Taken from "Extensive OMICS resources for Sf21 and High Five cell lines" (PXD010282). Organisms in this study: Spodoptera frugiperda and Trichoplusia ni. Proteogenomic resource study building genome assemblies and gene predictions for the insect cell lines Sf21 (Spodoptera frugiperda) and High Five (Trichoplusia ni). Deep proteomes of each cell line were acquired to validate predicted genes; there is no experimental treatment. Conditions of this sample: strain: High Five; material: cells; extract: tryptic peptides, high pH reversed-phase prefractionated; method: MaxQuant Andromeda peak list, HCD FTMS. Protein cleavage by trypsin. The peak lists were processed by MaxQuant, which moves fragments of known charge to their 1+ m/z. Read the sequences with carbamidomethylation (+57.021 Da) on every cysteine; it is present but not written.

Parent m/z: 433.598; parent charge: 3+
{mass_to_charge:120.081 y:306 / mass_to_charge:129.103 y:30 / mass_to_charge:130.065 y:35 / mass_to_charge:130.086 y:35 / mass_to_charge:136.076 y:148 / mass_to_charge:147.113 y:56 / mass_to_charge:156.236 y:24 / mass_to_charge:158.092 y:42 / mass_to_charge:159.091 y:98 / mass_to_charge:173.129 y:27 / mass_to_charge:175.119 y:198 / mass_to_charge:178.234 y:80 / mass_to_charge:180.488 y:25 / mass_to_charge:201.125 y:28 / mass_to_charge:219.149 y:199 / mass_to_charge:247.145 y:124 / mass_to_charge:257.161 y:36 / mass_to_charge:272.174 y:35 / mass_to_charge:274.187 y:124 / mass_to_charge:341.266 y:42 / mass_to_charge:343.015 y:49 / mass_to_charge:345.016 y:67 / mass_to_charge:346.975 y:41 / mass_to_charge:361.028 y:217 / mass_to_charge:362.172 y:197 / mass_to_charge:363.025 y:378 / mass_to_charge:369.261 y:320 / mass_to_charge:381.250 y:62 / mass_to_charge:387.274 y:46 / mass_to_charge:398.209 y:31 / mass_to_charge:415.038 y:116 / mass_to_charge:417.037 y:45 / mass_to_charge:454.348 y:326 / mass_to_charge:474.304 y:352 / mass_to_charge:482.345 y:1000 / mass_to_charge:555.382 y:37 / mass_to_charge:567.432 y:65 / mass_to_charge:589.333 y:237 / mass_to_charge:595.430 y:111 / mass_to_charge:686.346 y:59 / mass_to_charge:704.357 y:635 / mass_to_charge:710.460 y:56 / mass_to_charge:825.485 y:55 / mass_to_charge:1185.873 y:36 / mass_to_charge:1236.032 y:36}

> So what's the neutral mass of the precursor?
Applying (m/z − 1.00728) × 3 yields 1297.772 Da.

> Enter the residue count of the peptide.
It has 11 residues.

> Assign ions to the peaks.
175.119 [y1], 274.187 [y2], 387.274 [y3], 474.304 [y4], 589.333 [y5], 704.357 [y6], 369.261 [b3], 482.345 [b4], 595.430 [b5], 710.460 [b6], 825.485 [b7], 158.092 [y1-NH3], 257.161 [y2-NH3], 686.346 [y6-H2O], 341.266 [a3], 454.348 [a4], 567.432 [a5], 173.129 [internal SI-CO], 201.125 [internal SI]

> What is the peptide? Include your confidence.
* RIVLIDDSIVR, high, 99%

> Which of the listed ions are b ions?
b3, b4, b5, b6 and b7.

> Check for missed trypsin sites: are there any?
1 (after R1).